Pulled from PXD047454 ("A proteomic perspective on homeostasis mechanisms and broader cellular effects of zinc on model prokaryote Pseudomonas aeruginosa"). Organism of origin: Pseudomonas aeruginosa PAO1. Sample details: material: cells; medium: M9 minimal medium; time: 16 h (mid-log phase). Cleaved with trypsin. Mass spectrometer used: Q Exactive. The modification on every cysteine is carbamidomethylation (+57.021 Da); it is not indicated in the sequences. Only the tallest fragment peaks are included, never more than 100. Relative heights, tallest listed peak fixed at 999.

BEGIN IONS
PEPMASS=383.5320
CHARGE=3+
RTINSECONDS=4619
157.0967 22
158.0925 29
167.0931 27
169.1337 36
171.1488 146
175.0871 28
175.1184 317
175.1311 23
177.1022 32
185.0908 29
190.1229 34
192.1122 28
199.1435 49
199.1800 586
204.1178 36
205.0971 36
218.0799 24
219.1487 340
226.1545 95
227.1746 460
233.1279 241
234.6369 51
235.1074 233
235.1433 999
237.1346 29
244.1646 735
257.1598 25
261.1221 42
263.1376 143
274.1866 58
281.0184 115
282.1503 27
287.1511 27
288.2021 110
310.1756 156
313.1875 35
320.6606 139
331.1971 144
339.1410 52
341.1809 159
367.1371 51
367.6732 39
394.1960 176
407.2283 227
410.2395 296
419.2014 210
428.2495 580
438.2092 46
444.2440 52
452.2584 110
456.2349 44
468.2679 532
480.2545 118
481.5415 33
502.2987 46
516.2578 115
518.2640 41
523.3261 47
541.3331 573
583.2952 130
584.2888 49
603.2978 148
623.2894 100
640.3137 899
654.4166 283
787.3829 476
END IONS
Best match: YVVFGDGHVR
Assignment confidence: very high, 99%
Theoretical neutral mass: 1147.5774 Da
Precursor mass error: -2.8 ppm
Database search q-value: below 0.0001
Protein match: Gamma-glutamyl phosphate reductase (proA, Q9HX20)
Precursor neutral mass: 1147.574 Da
Peak assignments:
y1-NH3 158.0925
y1 175.1184
y4++ 234.6369
a2 235.1433
y2-NH3 257.1598
b2 263.1376
y2 274.1866
y6++ 320.6606
int. GDGH 367.1371
y7++ 394.1960
b8++ 438.2092
y4 468.2679
y5 583.2952
y6-NH3 623.2894
y6 640.3137
y7 787.3829